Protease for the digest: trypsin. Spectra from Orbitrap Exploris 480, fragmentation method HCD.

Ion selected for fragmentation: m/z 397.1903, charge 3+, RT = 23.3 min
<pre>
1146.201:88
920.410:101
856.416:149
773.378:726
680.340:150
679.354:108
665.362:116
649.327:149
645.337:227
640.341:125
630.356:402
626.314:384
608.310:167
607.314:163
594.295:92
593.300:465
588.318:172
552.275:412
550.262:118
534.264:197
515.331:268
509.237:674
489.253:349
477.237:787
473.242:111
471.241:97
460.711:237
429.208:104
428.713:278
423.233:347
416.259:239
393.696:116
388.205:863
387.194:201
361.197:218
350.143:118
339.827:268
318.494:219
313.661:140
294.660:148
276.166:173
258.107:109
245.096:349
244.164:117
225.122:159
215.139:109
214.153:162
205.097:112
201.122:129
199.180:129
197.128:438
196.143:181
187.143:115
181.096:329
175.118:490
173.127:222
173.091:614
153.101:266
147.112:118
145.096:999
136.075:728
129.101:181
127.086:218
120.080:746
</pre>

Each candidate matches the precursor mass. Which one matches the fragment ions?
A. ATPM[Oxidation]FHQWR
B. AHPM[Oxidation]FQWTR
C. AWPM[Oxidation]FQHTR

The answer is ATPM[Oxidation]FHQWR, option A. A count of matched b and y ions gives 11 for A, 2 for B and 2 for C.

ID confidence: secure, 99%
Annotated peaks: {"120.080": "imm F", "145.096": "a2", "173.091": "b2", "175.118": "y1", "313.661": "y4++", "339.827": "y7+++", "361.197": "y2", "387.194": "y5++", "428.713": "y6-CH4SO++", "460.711": "y6++", "471.241": "y3-H2O", "477.237": "y7-CH4SO++", "489.253": "y3", "509.237": "y7++", "626.314": "y4", "773.378": "y5", "856.416": "y6-CH4SO", "920.410": "y6"}